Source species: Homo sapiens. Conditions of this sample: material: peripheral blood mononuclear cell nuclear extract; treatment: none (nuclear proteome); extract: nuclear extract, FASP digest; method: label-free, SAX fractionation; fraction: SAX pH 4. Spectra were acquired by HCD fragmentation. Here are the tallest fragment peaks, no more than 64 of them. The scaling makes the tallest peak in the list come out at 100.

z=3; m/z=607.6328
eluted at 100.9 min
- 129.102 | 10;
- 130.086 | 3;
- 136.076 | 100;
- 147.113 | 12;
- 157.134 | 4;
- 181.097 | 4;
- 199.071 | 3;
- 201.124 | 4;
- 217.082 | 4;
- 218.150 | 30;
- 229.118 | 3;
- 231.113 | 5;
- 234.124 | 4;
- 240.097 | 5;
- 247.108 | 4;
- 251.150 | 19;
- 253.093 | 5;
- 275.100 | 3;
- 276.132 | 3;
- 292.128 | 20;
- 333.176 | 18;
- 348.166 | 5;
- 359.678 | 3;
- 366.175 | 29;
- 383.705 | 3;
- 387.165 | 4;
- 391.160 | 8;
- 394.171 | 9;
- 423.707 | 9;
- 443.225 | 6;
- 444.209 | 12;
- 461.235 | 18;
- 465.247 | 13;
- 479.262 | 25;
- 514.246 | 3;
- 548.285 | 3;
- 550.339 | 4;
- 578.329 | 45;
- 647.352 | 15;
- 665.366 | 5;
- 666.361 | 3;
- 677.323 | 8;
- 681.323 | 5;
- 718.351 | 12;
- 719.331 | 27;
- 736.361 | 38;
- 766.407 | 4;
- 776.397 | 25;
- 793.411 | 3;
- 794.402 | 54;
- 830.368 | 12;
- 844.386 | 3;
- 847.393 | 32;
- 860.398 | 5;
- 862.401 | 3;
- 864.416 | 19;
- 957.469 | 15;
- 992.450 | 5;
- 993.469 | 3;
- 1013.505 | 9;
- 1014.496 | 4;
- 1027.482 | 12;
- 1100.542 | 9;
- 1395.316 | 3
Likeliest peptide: IHDLVSEYQQFQDAK, probability 99%
PTMs: none
Theoretical neutral mass: 1819.8741 Da
Error: +1.4 ppm
Matched intensity: 84%
Source protein: Tubulin beta-1 chain (TUBB1, Q9H4B7)
Location: 415-429
Taxon: Homo sapiens
Residues whose order the peaks leave open: I1-H2, Q10-F11
Peaks accounted for:
- 129.102 | 10 <y1-H2O>;
- 130.086 | 3 <y1-NH3>;
- 136.076 | 100 <immonium Y>;
- 147.113 | 12 <y1>;
- 157.134 | 4 <?>;
- 181.097 | 4 <?>;
- 199.071 | 3 <int. SE-H2O>;
- 201.124 | 4 <y2-NH3>;
- 217.082 | 4 <int. SE>;
- 218.150 | 30 <y2>;
- 229.118 | 3 <int. DL>;
- 231.113 | 5 <?>;
- 234.124 | 4 <?>;
- 240.097 | 5 <?>;
- 247.108 | 4 <?>;
- 251.150 | 19 <b2>;
- 253.093 | 5 <int. HD>;
- 275.100 | 3 <?>;
- 276.132 | 3 <int. QF>;
- 292.128 | 20 <int. YQ>;
- 333.176 | 18 <y3>;
- 348.166 | 5 <b3-H2O>;
- 359.678 | 3 <y6-H2O++>;
- 366.175 | 29 <b3>;
- 383.705 | 3 <?>;
- 387.165 | 4 <?>;
- 391.160 | 8 <int. FQD>;
- 394.171 | 9 <?>;
- 423.707 | 9 <y7-H2O++>;
- 443.225 | 6 <y4-H2O>;
- 444.209 | 12 <y4-NH3>;
- 461.235 | 18 <y4>;
- 465.247 | 13 <int. HDLV>;
- 479.262 | 25 <b4>;
- 514.246 | 3 <y8++>;
- 548.285 | 3 <?>;
- 550.339 | 4 <?>;
- 578.329 | 45 <b5>;
- 647.352 | 15 <b6-H2O>;
- 665.366 | 5 <b6>;
- 666.361 | 3 <?>;
- 677.323 | 8 <?>;
- 681.323 | 5 <?>;
- 718.351 | 12 <y6-H2O>;
- 719.331 | 27 <y6-NH3>;
- 736.361 | 38 <y6>;
- 766.407 | 4 <a7>;
- 776.397 | 25 <b7-H2O>;
- 793.411 | 3 <?>;
- 794.402 | 54 <b7>;
- 830.368 | 12 <?>;
- 844.386 | 3 <?>;
- 847.393 | 32 <y7-NH3>;
- 860.398 | 5 <?>;
- 862.401 | 3 <?>;
- 864.416 | 19 <y7>;
- 957.469 | 15 <b8>;
- 992.450 | 5 <?>;
- 993.469 | 3 <?>;
- 1013.505 | 9 <?>;
- 1014.496 | 4 <?>;
- 1027.482 | 12 <y8>;
- 1100.542 | 9 <?>;
- 1395.316 | 3 <?>